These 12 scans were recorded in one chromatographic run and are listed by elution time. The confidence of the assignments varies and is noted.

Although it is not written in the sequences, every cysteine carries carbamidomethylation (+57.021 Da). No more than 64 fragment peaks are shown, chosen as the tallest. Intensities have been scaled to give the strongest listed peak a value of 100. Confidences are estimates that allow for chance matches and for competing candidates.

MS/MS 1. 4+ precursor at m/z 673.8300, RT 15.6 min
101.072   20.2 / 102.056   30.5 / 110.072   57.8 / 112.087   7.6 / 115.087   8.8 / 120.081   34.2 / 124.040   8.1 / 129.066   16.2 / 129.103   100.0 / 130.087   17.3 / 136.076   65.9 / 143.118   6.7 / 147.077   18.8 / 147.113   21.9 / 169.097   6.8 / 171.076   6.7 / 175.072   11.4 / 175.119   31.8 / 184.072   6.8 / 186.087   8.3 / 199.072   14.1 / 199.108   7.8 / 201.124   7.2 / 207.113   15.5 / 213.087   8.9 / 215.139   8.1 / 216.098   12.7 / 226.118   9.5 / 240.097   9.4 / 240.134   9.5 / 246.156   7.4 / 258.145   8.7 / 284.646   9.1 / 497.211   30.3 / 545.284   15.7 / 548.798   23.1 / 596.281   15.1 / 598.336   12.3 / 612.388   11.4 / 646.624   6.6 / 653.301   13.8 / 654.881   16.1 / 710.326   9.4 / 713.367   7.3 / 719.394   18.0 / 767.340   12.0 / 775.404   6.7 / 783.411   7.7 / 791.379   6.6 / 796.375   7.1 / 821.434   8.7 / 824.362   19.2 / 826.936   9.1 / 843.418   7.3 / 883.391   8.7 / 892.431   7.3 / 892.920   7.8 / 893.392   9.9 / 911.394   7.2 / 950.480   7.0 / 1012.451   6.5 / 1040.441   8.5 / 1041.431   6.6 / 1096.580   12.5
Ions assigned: 147.113 is y1 | 843.418 is y8 | 1096.580 is y10 | 548.798 is y10++ | 598.336 is y11++ | 654.881 is y12++ | 719.394 is y13++ | 783.411 is y14++ | 826.936 is y15++ | 497.211 is b4 | 596.281 is b5 | 653.301 is b6 | 710.326 is b7 | 767.340 is b8 | 824.362 is b9 | 911.394 is b10 | 1040.441 is b11 | 129.103 is y1-H2O | 130.087 is y1-NH3 | 258.145 is y2-H2O | 893.392 is b10-H2O | 796.375 is a9 | 1012.451 is a11 | 101.072 is imm. Q | 102.056 is imm. E | 112.087 is imm. R-NH3
Interpretation: [-17.0265]-QRNDVGGGGSESQELVPRPGGNNKEK
Assignment confidence: high
Modified residues: cyclisation to pyroglutamate on the N-terminus; Elemental formula: C109H178N38O42; Backbone bonds with an ion: 15 of 25; Residues whose order the peaks leave open: Q1-D4, P17-R18, P19-E25

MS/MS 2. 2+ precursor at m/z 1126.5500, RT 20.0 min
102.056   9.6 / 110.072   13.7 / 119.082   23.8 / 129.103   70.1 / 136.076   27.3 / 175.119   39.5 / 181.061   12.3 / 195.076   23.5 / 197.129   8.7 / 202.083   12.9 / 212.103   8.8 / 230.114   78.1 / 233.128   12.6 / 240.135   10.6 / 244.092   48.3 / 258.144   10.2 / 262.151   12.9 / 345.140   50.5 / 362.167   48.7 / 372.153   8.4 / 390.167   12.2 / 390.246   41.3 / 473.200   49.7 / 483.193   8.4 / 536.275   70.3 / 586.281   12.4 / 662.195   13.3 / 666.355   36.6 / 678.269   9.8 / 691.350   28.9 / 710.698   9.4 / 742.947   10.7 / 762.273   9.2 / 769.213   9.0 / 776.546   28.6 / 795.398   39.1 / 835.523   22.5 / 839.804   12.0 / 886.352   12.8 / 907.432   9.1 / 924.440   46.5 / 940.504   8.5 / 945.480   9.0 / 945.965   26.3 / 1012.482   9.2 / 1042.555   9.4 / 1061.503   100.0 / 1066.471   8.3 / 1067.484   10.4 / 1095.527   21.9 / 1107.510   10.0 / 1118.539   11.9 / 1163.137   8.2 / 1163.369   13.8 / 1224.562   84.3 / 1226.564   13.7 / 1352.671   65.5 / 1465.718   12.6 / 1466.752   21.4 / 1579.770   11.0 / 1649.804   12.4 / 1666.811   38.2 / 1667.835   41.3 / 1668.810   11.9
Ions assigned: 175.119 is y1 | 262.151 is y2 | 390.246 is y3 | 666.355 is y5 | 795.398 is y6 | 924.440 is y7 | 1061.503 is y8 | 1224.562 is y9 | 1352.671 is y10 | 1465.718 is y11 | 1579.770 is y12 | 1666.811 is y13 | 230.114 is b2 | 345.140 is b3 | 473.200 is b4 | 586.281 is b5 | 1649.804 is y13-NH3 | 945.480 is y15-H2O++ | 945.965 is y15-NH3++ | 212.103 is b2-H2O | 202.083 is SN internal | 240.135 is EK-H2O internal | 244.092 is QD internal | 258.144 is EK internal | 372.153 is QDQ internal | 102.056 is imm. E | 110.072 is imm. H | 136.076 is imm. Y
Interpretation: TQDQISNIKYHEEFEKSR
Assignment confidence: high
Modified residues: none; Elemental formula: C97H150N28O34; Backbone bonds with an ion: 15 of 17; Residues whose order the peaks leave open: T1-Q2, F14-E15

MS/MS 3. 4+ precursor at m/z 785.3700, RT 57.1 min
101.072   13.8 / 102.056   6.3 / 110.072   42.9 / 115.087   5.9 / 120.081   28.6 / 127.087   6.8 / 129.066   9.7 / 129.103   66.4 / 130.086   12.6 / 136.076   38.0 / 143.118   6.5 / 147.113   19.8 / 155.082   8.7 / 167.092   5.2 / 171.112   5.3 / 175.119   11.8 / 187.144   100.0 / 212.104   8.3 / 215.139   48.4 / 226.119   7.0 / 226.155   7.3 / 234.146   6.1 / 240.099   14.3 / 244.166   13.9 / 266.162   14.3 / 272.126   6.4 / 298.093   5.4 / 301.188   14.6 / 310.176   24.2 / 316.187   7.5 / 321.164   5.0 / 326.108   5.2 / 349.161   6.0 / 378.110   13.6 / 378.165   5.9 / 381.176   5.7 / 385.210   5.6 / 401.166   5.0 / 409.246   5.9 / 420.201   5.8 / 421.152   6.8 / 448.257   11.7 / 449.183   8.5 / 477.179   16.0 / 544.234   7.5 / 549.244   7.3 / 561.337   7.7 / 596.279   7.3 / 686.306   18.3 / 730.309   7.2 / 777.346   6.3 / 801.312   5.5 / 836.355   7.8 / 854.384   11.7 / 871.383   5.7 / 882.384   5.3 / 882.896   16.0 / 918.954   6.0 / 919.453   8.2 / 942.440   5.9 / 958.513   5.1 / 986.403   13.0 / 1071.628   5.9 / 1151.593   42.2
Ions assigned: 147.113 is y1 | 244.166 is y2 | 301.188 is y3 | 448.257 is y4 | 561.337 is y5 | 1151.593 is y10 | 918.954 is y15++ | 215.139 is b2 | 316.187 is b3 | 129.103 is y1-H2O | 130.086 is y1-NH3 | 226.155 is y2-H2O | 187.144 is a2 | 127.087 is PG-CO internal | 143.118 is GI-CO internal | 155.082 is PG internal | 171.112 is GI internal | 212.104 is PGG internal | 266.162 is HK internal | 349.161 is PGGH internal | 420.201 is PGGHA internal | 421.152 is PYC internal | 549.244 is PGGHAE internal | 686.306 is PYCHK internal | 102.056 is imm. E | 110.072 is imm. H | 120.081 is imm. F | 136.076 is imm. Y | 919.453 is y15++ iso1
Interpretation: TLTPGGHAEHDGQ[+0.9840]PYCHKPCYGILFGPK
Assignment confidence: medium
Next best: TLTPGGHAEHDGQPYCHKPCYGILFGPK selected as M+1 [very low]

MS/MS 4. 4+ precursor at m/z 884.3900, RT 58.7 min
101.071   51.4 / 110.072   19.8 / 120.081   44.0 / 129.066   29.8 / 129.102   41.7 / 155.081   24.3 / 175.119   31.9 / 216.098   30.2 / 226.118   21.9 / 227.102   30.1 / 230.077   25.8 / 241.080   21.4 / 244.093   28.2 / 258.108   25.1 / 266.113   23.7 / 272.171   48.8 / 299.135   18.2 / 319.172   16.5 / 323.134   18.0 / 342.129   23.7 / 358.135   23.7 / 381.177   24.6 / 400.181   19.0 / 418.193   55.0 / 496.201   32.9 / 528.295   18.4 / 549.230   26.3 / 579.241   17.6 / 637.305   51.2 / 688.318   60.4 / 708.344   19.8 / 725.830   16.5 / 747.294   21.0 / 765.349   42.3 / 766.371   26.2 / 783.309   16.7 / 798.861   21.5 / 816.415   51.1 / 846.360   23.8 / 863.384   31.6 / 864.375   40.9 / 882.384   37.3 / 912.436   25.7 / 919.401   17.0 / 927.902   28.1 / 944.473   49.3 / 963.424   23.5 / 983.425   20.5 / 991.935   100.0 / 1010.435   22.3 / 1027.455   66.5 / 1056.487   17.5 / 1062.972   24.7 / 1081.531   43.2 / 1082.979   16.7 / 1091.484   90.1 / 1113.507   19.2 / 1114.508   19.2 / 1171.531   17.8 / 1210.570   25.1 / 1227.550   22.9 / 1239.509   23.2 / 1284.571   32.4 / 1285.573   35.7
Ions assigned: 175.119 is y1 | 272.171 is y2 | 688.318 is y5 | 816.415 is y6 | 944.473 is y7 | 1081.531 is y8 | 1210.570 is y9 | 798.861 is y12++ | 863.384 is y13++ | 927.902 is y14++ | 963.424 is y15++ | 991.935 is y16++ | 1027.455 is y17++ | 1062.972 is y18++ | 1091.484 is y19++ | 783.309 is b8 | 882.384 is b9 | 1010.435 is b10 | 725.830 is y11-NH3++ | 919.401 is y14-NH3++ | 983.425 is y16-NH3++ | 1082.979 is y19-NH3++ | 266.113 is b3-H2O | 323.134 is b4-H2O | 549.230 is b6-H2O | 864.375 is b9-H2O | 129.066 is GA internal | 155.081 is GP internal | 216.098 is QD-CO internal | 226.118 is QP internal | 227.102 is PE internal | 244.093 is QD internal | 258.108 is EQ internal | 342.129 is PED internal | 381.177 is PGPE internal | 496.201 is PGPED internal | 101.071 is imm. Q | 110.072 is imm. H
Interpretation: EGPGPEDTVQDN[+0.9840]LGAAGAEEEQEEHQKCQQPR
Assignment confidence: low
Next best: EGPGPEDTVQDNLGAAGAEEEQEEHQKCQQPR selected as M+1 [very low]; EGPGPEDTVQ[+0.9840]DNLGAAGAEEEQEEHQKCQQPR [very low]

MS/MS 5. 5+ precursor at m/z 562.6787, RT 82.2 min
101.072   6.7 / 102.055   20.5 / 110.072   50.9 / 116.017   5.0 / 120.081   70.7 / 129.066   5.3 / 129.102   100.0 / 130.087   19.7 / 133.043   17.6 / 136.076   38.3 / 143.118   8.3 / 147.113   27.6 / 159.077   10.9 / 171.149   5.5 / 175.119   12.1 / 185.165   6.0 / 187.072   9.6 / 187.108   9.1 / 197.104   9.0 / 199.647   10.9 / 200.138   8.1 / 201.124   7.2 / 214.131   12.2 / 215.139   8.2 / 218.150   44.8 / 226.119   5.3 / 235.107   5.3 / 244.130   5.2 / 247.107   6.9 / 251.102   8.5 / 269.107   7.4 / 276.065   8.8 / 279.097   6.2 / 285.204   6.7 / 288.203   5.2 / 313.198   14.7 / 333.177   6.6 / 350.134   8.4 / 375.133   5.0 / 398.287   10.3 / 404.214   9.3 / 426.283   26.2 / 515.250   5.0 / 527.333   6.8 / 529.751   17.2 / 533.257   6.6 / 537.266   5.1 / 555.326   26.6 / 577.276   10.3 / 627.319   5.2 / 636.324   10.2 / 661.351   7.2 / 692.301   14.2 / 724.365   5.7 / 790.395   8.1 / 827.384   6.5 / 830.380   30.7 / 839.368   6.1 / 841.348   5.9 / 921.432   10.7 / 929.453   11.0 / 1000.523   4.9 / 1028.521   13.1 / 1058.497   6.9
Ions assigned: 147.113 is y1 | 218.150 is y2 | 333.177 is y3 | 404.214 is y4 | 533.257 is y5 | 661.351 is y6 | 790.395 is y7 | 921.432 is y8 | 1058.497 is y9 | 529.751 is y9++ | 827.384 is y14++ | 214.131 is b2 | 313.198 is b3 | 426.283 is b4 | 555.326 is b5 | 830.380 is b7 | 929.453 is b8 | 1028.521 is b9 | 636.324 is b11++ | 129.102 is y1-H2O | 130.087 is y1-NH3 | 200.138 is y2-H2O | 201.124 is y2-NH3 | 515.250 is y5-H2O | 197.104 is b2-NH3 | 627.319 is b11-H2O++ | 285.204 is a3 | 398.287 is a4 | 527.333 is a5 | 1000.523 is a9 | 159.077 is AD-CO internal | 187.072 is AD internal | 235.107 is YA internal | 244.130 is KD internal | 251.102 is DY-CO internal | 269.107 is HM internal | 276.065 is CD internal | 279.097 is DY internal | 350.134 is DYA internal | 375.133 is CDV internal | 102.055 is imm. E | 110.072 is imm. H | 120.081 is imm. F | 133.043 is imm. C(cam) | 136.076 is imm. Y
Interpretation: GRVIECDVVKDYAFVHMEKEADAK
Assignment confidence: high
Modified residues: only the fixed ones; Elemental formula: C122H193N33O39S2; Backbone bonds with an ion: 18 of 23; Residues whose order the peaks leave open: G1-R2, C6-D7, Y12-V15

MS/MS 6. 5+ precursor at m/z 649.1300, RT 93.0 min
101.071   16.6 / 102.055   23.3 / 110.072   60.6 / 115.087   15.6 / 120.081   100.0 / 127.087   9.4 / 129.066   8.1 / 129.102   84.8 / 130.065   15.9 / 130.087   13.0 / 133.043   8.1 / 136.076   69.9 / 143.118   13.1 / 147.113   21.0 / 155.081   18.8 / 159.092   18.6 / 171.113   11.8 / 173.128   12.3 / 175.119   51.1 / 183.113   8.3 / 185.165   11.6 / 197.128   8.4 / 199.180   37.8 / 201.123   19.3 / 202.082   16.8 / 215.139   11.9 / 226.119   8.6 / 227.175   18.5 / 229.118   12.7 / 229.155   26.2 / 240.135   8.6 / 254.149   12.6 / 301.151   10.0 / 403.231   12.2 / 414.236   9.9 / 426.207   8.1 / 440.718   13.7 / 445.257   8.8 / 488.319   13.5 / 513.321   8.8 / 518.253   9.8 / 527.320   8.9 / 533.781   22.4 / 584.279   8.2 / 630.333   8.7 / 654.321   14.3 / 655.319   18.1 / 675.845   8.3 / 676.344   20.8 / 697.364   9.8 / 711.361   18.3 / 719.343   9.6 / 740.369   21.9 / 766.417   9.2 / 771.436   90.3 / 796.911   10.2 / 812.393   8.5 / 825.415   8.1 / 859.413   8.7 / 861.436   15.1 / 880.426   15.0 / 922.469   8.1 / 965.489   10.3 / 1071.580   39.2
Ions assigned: 175.119 is y1 | 403.231 is y3 | 518.253 is y4 | 655.319 is y5 | 880.426 is y7 | 440.718 is y7++ | 740.369 is y12++ | 796.911 is y13++ | 861.436 is y14++ | 675.845 is b11++ | 711.361 is b12++ | 825.415 is b14++ | 101.071 is imm. Q | 102.055 is imm. E | 110.072 is imm. H
Interpretation: HRTQKEIEQEAAVELSQLRDPQHDLDR
Assignment confidence: fairly high
Modified residues: none; Elemental formula: C135H221N45O48; Backbone bonds with an ion: 10 of 26; Residues whose order the peaks leave open: H1-A11, S16-D20, P21-Q22, L25-D26

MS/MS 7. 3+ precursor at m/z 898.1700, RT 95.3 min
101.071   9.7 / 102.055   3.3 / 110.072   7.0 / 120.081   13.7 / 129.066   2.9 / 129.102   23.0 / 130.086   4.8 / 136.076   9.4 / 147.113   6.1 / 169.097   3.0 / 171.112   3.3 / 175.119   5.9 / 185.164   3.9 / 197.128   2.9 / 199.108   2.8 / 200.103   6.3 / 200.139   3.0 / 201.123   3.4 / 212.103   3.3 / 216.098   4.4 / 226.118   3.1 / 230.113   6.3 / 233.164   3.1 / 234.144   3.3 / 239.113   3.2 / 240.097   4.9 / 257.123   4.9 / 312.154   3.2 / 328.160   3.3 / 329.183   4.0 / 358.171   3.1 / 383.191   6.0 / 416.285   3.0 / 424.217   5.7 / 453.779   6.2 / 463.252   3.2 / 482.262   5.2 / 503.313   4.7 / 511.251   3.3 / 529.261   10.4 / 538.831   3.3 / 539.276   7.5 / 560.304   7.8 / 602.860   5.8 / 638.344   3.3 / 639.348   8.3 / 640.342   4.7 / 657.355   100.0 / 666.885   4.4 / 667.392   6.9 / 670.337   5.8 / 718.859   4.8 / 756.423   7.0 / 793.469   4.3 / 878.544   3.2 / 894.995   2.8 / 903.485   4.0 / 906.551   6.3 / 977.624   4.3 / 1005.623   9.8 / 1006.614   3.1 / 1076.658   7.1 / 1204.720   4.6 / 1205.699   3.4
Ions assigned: 147.113 is y1 | 234.144 is y2 | 463.252 is y4 | 560.304 is y5 | 657.355 is y6 | 329.183 is y6++ | 756.423 is y7 | 903.485 is y8 | 793.469 is b7 | 906.551 is b8 | 453.779 is b8++ | 1005.623 is b9 | 503.313 is b9++ | 1076.658 is b10 | 538.831 is b10++ | 1204.720 is b11 | 602.860 is b11++ | 666.885 is b12++ | 129.102 is y1-H2O | 130.086 is y1-NH3 | 639.348 is y6-H2O | 977.624 is a9 | 171.112 is VA internal | 197.128 is PV internal | 199.108 is PT internal | 200.103 is AQ internal | 201.123 is VT internal | 212.103 is TQ-H2O internal | 216.098 is SQ internal | 230.113 is TQ internal | 257.123 is QQ internal | 328.160 is AQQ internal | 358.171 is TQQ internal | 424.217 is PPTQ internal | 511.251 is PPTQS internal | 101.071 is imm. Q | 120.081 is imm. F | 667.392 is b12++ iso1
Interpretation: KPRPVSQLVAQQVTQQFVPPTQSK selected as M+1
Assignment confidence: fairly high
Modified residues: none; Elemental formula: C120H199N35O35; Backbone bonds with an ion: 13 of 23; Residues whose order the peaks leave open: K1-Q7, V13-Q16, T21-Q22

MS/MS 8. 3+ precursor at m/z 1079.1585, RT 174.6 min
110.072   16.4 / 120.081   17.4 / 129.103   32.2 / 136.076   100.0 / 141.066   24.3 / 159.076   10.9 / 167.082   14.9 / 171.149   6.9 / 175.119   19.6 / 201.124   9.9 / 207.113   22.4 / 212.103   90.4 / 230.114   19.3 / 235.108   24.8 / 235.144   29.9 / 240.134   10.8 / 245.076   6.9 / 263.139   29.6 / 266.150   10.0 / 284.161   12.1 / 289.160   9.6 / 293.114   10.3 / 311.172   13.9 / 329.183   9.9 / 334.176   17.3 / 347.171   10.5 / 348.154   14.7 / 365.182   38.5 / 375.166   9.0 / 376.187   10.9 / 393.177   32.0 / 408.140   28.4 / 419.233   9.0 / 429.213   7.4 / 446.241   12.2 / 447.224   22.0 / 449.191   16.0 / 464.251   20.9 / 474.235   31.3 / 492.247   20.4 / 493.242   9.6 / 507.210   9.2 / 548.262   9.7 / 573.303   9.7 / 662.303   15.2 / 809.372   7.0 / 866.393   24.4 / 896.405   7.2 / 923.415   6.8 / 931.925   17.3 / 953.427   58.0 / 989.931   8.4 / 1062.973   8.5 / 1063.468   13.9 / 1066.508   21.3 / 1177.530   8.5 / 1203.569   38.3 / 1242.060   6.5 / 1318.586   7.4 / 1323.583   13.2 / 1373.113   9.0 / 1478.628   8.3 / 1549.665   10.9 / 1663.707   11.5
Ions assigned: 175.119 is y1 | 289.160 is y2 | 449.191 is y3 | 548.262 is y4 | 662.303 is y5 | 809.372 is y6 | 866.393 is y7 | 953.427 is y8 | 1066.508 is y9 | 1203.569 is y10 | 1318.586 is y11 | 1478.628 is y12 | 1549.665 is y13 | 1663.707 is y14 | 896.405 is y15++ | 931.925 is y16++ | 1062.973 is y18++ | 159.076 is b2 | 230.114 is b3 | 393.177 is b4 | 492.247 is b5 | 923.415 is y16-NH3++ | 141.066 is b2-H2O | 212.103 is b3-H2O | 375.166 is b4-H2O | 474.235 is b5-H2O | 573.303 is b6-H2O | 365.182 is a4 | 464.251 is a5 | 201.124 is LS internal | 207.113 is AY-CO internal | 235.108 is AY internal | 235.144 is YV-CO internal | 245.076 is ED internal | 263.139 is YV internal | 293.114 is YE internal | 334.176 is AYV internal | 376.187 is DIF internal | 408.140 is YED internal | 429.213 is DAKN internal | 447.224 is IFDA internal | 507.210 is VYED internal | 110.072 is imm. H | 120.081 is imm. F | 136.076 is imm. Y | 1063.468 is y18++ iso1
Interpretation: GTAYVVYEDIFDAKNACDHLSGFNVCNR
Assignment confidence: high
Modified residues: only the fixed ones; Elemental formula: C140H207N39O46S2; Backbone bonds with an ion: 21 of 27; Residues whose order the peaks leave open: G1-T2, V6-I10, F11-D12

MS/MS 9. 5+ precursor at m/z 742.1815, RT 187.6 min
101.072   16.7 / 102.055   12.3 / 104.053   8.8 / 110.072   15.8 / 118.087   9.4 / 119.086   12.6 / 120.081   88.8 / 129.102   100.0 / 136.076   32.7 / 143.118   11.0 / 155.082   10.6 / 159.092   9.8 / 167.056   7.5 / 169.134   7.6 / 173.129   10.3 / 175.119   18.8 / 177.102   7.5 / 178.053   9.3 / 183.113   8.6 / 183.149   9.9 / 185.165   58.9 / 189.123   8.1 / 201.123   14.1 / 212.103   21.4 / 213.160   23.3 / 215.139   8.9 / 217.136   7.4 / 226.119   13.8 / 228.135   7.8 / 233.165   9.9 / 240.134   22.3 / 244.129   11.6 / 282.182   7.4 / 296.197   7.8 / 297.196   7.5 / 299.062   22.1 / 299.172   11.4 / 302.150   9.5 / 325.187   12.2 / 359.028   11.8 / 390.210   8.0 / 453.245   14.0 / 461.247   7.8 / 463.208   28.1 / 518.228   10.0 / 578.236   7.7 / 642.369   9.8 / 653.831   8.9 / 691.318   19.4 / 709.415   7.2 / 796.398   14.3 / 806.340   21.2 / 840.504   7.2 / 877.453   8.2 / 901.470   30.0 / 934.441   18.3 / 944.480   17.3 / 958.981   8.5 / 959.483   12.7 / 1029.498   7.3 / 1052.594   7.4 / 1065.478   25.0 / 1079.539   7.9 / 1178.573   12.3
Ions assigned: 175.119 is y1 | 463.208 is y3 | 578.236 is y4 | 691.318 is y5 | 806.340 is y6 | 934.441 is y7 | 1065.478 is y8 | 653.831 is y10++ | 796.398 is y13++ | 901.470 is y15++ | 958.981 is y16++ | 213.160 is b2 | 877.453 is b7 | 1178.573 is b10 | 944.480 is b16-H2O++ | 185.165 is a2 | 155.082 is PG internal | 244.129 is KD internal | 282.182 is PLA internal | 302.150 is FPG internal | 518.228 is MEKE internal | 101.072 is imm. Q | 102.055 is imm. E | 104.053 is imm. M | 120.081 is imm. F | 959.483 is y16++ iso1
Interpretation: VLMEKEFPGFLENQKDPLAVDKIMKDLDQCR
Assignment confidence: fairly high
Modified residues: only the fixed ones; Elemental formula: C163H264N42O50S3; Backbone bonds with an ion: 14 of 30; Residues whose order the peaks leave open: V1-L2, M3-F7, P8-F10, L11-K15, P17-L18, A19-D21, K22-I23, Q29-C30

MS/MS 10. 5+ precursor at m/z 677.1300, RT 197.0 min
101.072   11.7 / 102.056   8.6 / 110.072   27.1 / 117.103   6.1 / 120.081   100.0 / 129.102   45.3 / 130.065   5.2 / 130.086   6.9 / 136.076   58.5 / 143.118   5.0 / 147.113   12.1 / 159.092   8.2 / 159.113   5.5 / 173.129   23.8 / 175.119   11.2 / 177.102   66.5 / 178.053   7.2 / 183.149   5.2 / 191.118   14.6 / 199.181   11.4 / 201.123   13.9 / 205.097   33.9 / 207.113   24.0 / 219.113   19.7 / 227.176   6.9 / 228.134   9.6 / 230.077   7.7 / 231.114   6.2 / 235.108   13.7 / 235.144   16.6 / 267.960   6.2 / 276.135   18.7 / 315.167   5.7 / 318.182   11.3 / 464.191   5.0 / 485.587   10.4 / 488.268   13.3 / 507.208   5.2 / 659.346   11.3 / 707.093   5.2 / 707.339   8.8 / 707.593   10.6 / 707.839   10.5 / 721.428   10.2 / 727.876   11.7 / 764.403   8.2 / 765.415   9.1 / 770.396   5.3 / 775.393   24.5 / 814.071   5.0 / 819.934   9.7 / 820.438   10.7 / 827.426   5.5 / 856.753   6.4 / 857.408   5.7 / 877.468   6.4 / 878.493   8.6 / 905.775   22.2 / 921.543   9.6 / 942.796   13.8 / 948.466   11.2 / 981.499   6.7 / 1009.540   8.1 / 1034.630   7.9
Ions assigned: 175.119 is y1 | 488.268 is y7++ | 659.346 is y10++ | 727.876 is y11++ | 485.587 is y11+++ | 819.934 is y13++ | 775.393 is y19+++ | 856.753 is y21+++ | 905.775 is y22+++ | 948.466 is y23+++ | 205.097 is b2 | 276.135 is b3 | 177.102 is a2 | 191.118 is FA-CO internal | 207.113 is AY-CO internal | 219.113 is FA internal | 228.134 is VQ internal | 235.108 is AY internal | 101.072 is imm. Q | 102.056 is imm. E | 110.072 is imm. H | 120.081 is imm. F | 136.076 is imm. Y | 159.092 is imm. W | 820.438 is y13++ iso1
Interpretation: GFAYVQFEDVRDAEDALHNLDRKWICGR selected as M+1
Assignment confidence: fairly high
Modified residues: only the fixed ones; Elemental formula: C149H222N44O45S; Backbone bonds with an ion: 11 of 27; Residues whose order the peaks leave open: G1-F2, Y4-V5, E8-D9, V10-D15, A16-L17, N19-D21, R22-G27

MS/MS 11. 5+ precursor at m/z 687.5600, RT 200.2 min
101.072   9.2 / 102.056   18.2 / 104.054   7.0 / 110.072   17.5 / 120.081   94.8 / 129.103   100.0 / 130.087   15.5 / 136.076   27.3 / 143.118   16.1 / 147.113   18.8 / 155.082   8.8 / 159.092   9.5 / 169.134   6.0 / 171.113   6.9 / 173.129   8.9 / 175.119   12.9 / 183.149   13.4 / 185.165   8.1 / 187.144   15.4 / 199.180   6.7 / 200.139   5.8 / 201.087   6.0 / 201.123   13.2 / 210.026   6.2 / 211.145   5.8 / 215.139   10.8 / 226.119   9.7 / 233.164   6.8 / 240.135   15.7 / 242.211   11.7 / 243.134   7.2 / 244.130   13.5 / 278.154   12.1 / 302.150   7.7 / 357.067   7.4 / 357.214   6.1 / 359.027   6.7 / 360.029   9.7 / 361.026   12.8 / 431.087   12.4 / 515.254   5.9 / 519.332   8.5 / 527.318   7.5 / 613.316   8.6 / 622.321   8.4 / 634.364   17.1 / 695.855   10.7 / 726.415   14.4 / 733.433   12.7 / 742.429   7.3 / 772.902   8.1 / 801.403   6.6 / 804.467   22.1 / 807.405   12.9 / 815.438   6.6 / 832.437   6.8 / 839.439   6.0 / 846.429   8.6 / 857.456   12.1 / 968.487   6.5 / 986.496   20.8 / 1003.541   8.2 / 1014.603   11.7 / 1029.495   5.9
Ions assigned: 147.113 is y1 | 278.154 is y2 | 519.332 is y4 | 634.364 is y5 | 733.433 is y6 | 804.467 is y7 | 1014.603 is y9 | 815.438 is y14++ | 726.415 is b6 | 857.456 is b7 | 986.496 is b8 | 622.321 is b10++ | 695.855 is b11++ | 772.902 is b13++ | 846.429 is b14++ | 807.405 is b20+++ | 129.103 is y1-H2O | 130.087 is y1-NH3 | 839.439 is b7-H2O | 968.487 is b8-H2O | 613.316 is b10-H2O++ | 102.056 is a1 | 143.118 is AV-CO internal | 155.082 is PG internal | 171.113 is AV internal | 183.149 is PL-CO internal | 211.145 is PL internal | 215.139 is LE-CO internal | 243.134 is LE internal | 244.130 is KD internal | 302.150 is FPG internal | 357.214 is DKI internal | 101.072 is imm. Q | 104.054 is imm. M | 120.081 is imm. F
Interpretation: EDLRVLMEKEFPGFLEN[+0.9840]QKDPLAVDKIMK
Assignment confidence: low
Next best: EDLRVLMEKEFPGFLENQ[+0.9840]KDPLAVDKIMK [low]

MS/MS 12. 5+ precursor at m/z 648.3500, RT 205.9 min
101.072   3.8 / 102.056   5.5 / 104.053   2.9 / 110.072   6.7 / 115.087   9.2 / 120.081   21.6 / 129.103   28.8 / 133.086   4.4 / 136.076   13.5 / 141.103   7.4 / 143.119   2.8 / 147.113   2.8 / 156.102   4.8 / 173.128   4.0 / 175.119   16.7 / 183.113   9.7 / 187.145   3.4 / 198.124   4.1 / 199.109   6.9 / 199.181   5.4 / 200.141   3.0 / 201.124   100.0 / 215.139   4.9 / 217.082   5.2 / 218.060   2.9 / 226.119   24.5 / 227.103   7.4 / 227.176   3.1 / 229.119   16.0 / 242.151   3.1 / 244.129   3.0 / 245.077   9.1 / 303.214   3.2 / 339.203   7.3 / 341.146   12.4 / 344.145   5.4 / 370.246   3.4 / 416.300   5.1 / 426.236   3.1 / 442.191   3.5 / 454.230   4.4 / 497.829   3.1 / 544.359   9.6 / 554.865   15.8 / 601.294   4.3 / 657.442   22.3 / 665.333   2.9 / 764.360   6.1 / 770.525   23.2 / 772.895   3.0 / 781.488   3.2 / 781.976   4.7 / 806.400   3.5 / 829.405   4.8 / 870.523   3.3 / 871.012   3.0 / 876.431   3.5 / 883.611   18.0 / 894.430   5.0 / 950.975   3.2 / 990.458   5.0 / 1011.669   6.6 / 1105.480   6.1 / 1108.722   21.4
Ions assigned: 175.119 is y1 | 303.214 is y2 | 416.300 is y3 | 544.359 is y4 | 657.442 is y5 | 770.525 is y6 | 883.611 is y7 | 1011.669 is y8 | 1108.722 is y9 | 554.865 is y9++ | 370.246 is y9+++ | 229.119 is b2 | 344.145 is b3 | 829.405 is b7 | 200.141 is y3-NH3++ | 497.829 is y8-NH3++ | 201.124 is a2 | 187.145 is IT-CO internal | 198.124 is PQ-CO internal | 199.109 is TP internal | 199.181 is IL-CO internal | 215.139 is IT internal | 217.082 is DE-CO internal | 226.119 is PQ internal | 227.103 is PE internal | 227.176 is IL internal | 242.151 is QI internal | 244.129 is DK internal | 245.077 is DE internal | 339.203 is LPQ internal | 454.230 is N[+0.9840]LPQ internal | 101.072 is imm. Q | 102.056 is imm. E | 136.076 is imm. Y
Interpretation: DLDELSRYPEDKITPEN[+0.9840]LPQILLQLKR
Assignment confidence: fairly high
Modified residues: deamidation on N17; Elemental formula: C144H237N37O47; Backbone bonds with an ion: 12 of 26; Residues whose order the peaks leave open: D1-L2, E4-R7, Y8-L18

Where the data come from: Organism(s): Homo sapiens. Conditions of this sample: material: peripheral blood mononuclear cells; treatment: untreated control; extract: nuclear proteins; method: Q Exactive LC-MS/MS. Proteolytic enzyme: trypsin. Tandem mass spectra were obtained by HCD.